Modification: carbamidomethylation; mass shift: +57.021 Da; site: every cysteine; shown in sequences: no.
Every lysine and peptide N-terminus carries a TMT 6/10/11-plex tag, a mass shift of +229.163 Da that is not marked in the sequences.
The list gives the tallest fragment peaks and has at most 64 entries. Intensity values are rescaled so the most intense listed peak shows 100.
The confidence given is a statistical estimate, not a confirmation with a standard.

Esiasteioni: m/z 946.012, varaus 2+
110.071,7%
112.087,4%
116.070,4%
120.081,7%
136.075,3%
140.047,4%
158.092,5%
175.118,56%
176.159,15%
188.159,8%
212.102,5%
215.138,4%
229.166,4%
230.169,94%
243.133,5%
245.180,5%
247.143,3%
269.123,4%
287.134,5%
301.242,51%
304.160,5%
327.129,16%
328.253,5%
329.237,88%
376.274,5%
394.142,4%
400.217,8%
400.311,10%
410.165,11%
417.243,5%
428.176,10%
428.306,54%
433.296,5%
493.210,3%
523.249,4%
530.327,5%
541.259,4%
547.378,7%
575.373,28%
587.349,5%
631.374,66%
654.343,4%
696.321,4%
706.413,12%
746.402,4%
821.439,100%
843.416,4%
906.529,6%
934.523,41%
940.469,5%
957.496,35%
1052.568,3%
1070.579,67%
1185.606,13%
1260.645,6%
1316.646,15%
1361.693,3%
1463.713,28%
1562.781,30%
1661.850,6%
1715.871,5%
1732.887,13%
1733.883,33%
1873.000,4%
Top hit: VVFMDIPNDTILER, probability 99%
Modifications: only the fixed ones; Molecular formula: C82[13C]4H140N19[15N]O25S; Protein: Adenylate kinase 8 (NEMVEDRAFT_v1g98446, A7RYZ3); Residues: 363-376; Peptide ends: one end was not made by the enzyme; Residues the ladder does not order: P7-N8
Labelled peaks:
m/z 175.118: y1
m/z 304.160: y2
m/z 417.243: y3
m/z 530.327: y4
m/z 631.374: y5
m/z 746.402: y6
m/z 957.496: y8
m/z 1070.579: y9
m/z 1185.606: y10
m/z 1316.646: y11
m/z 1463.713: y12
m/z 1562.781: y13
m/z 329.237: b1
m/z 428.306: b2
m/z 575.373: b3
m/z 706.413: b4
m/z 821.439: b5
m/z 934.523: b6
m/z 1260.645: b9
m/z 1361.693: b10
m/z 158.092: y1-NH3
m/z 287.134: y2-NH3
m/z 400.217: y3-NH3
m/z 843.416: y7-NH3
m/z 940.469: y8-NH3
m/z 1052.568: y9-H2O
m/z 301.242: a1
m/z 400.311: a2
m/z 547.378: a3
m/z 906.529: a6
m/z 212.102: int PN
m/z 215.138: int TI
m/z 243.133: int LE
m/z 247.143: int VF
m/z 327.129: int PND
m/z 394.142: int FMD
m/z 428.176: int PNDT
m/z 493.210: int VFMD
m/z 541.259: int PNDTI
m/z 654.343: int PNDTIL
m/z 112.087: imm R-NH3
m/z 120.081: imm F
m/z 230.169: tag ion

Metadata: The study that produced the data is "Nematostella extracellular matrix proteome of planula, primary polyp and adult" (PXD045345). Sample organism: Nematostella vectensis. The sample: material: decellularized mesoglea (extracellular matrix). The protease used was trypsin. What were the spectra measured on? Q Exactive.